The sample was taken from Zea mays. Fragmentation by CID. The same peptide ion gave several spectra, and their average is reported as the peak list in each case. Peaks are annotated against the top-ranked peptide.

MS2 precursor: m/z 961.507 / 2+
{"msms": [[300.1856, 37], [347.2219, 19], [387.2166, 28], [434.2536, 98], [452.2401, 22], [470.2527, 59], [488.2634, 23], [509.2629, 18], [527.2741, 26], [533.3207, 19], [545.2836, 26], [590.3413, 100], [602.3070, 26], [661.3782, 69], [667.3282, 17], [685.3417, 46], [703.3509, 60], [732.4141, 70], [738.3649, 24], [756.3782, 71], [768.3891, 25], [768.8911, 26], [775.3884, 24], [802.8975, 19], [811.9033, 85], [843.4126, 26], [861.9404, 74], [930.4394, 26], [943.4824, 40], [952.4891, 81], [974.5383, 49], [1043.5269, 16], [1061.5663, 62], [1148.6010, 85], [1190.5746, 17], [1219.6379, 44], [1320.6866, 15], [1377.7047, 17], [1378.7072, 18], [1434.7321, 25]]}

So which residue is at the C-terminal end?
K, lysine.

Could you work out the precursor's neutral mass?
Mass (neutral) 1920.999 Da, computed as (m/z − 1.00728) × 2.

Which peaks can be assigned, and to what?
347.2219 y3, 434.2536 y4, 533.3207 y5, 590.3413 y6, 661.3782 y7, 732.4141 y8, 974.5383 y10, 1148.6010 y12, 1219.6379 y13, 1320.6866 y14, 1377.7047 y15, 1434.7321 y16, 768.3891 y17++, 811.9033 y18++, 300.1856 b3, 387.2166 b4, 488.2634 b5, 545.2836 b6, 602.3070 b7, 703.3509 b8, 1190.5746 b13, 802.8975 y18-H2O++, 470.2527 b5-H2O, 527.2741 b6-H2O, 685.3417 b8-H2O, 756.3782 b9-H2O, 843.4126 b10-H2O, 930.4394 b11-H2O, 1043.5269 b12-H2O, 952.4891 prec-H2O++, 768.8911 y17++ M+1, 1378.7072 y15 M+1

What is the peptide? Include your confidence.
SIVSTGGTASSLEAAGVSVTK (confident)

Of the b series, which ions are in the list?
b3, b4, b5, b6, b7, b8 and b13.

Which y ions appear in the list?
y3, y4, y5, y6, y7, y8, y10, y12, y13, y14, y15, y16, y17 and y18.

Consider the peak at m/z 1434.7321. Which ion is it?
m/z 1434.7321 is y16: the last 16 residues (GGTASSLEAAGVSVTK), charge 1+.